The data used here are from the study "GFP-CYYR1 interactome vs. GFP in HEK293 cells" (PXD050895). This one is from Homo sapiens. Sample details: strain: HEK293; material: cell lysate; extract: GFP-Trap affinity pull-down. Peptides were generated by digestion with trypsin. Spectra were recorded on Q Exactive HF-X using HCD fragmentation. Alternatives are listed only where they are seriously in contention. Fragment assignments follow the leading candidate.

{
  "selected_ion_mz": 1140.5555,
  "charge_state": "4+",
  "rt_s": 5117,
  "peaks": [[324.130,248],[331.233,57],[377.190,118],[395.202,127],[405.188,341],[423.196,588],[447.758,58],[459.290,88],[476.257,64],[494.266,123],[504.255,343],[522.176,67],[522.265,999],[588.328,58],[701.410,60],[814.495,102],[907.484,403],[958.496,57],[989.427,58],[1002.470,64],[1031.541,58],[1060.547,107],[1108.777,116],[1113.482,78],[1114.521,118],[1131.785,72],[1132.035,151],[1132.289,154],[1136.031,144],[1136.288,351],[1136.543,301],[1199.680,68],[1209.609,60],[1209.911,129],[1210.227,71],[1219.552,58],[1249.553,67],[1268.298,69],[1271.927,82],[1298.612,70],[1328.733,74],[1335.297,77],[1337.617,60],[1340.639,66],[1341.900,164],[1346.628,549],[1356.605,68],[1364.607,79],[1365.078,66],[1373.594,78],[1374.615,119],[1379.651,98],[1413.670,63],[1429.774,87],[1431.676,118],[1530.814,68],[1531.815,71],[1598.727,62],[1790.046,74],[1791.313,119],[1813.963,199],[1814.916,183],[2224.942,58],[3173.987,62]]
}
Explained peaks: 331.233 y_3+; 459.290 y_4+; 588.328 y_5+; 701.410 y_6+; 814.495 y_7+; 1199.680 y_10+; 1328.733 y_11+; 1429.774 y_12+; 1530.814 y_13+; 1813.963 y_15+; 907.484 y_15++; 1031.541 y_17++; 1209.609 y_31+++; 1346.628 y_35+++; 1379.651 y_36+++; 1431.676 y_38+++; 324.130 b_3+; 423.196 b_4+; 522.265 b_5+; 1219.552 b_12+; 1249.553 b_23++; 1373.594 b_25++; 405.188 b_4-H2O+; 504.255 b_5-H2O+; 1298.612 b_13-H2O+; 1002.470 b_19-H2O++; 1364.607 b_25-H2O++; 1365.078 b_25-NH3++; 395.202 a_4+; 494.266 a_5+; 1136.031 parent-H2O++++; 1136.288 parent-NH3++++; 1136.543 parent-NH3++++ 13C; 1531.815 y_13+ 13C
First choice: EHGVVPQADNATPSERFEGPYTDFTPWTTEEQKLLEQALK
Conf.: 90%
Modified residues: none
Elemental formula: C203H304N52O68
Monoisotopic mass: 4558.1929 Da
Precursor error: +0.0 ppm
Bonds covered: 17 of 39
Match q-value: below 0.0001
Source protein: DnaJ homolog subfamily C member 2 (DNAJC2, Q99543)
Organism: Homo sapiens